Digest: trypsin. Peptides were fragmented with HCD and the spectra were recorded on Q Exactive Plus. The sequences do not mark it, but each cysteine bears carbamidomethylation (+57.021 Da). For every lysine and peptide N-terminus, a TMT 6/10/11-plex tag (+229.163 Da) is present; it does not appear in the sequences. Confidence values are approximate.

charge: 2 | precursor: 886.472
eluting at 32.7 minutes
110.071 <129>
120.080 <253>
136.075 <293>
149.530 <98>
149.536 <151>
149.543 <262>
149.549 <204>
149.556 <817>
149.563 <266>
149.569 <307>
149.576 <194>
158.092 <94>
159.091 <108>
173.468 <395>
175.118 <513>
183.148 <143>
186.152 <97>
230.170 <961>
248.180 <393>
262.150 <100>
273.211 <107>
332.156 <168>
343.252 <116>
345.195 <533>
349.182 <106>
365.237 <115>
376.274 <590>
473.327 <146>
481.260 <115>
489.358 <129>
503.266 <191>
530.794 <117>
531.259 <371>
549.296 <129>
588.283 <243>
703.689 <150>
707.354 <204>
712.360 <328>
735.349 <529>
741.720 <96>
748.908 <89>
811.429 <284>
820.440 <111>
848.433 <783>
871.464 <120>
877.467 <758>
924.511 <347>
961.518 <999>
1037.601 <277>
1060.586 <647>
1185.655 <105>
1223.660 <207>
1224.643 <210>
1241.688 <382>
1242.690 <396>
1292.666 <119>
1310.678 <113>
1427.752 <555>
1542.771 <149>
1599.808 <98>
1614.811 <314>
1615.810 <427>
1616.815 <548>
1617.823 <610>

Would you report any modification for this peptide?
Nope.

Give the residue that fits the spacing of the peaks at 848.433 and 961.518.
Delta = 113.085; match: leucine or isoleucine (L/I) (residue mass 113.084).

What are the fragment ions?
175.12 y1, 262.15 y2, 349.18 y3, 549.30 y5, 712.36 y6, 811.43 y7, 924.51 y8, 1037.60 y9, 1241.69 y11, 1427.75 y13, 345.20 b1, 531.26 b3, 588.28 b4, 735.35 b5, 848.43 b6, 961.52 b7, 1060.59 b8, 1310.68 b10, 158.09 y1-NH3, 332.16 y3-NH3, 1292.67 b10-H2O, 503.27 a3, 707.35 a5, 820.44 a6, 877.47 prec-H2O 2+, 120.08 Imm-F, 136.08 Imm-Y, 230.17 tag ion, 1242.69 y11 isotope

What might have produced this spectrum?
1) DGEGFLLVYSISSR: confident

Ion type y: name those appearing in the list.
y1, y2, y3, y5, y6, y7, y8, y9, y11 and y13.

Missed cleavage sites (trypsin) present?
No missed sites.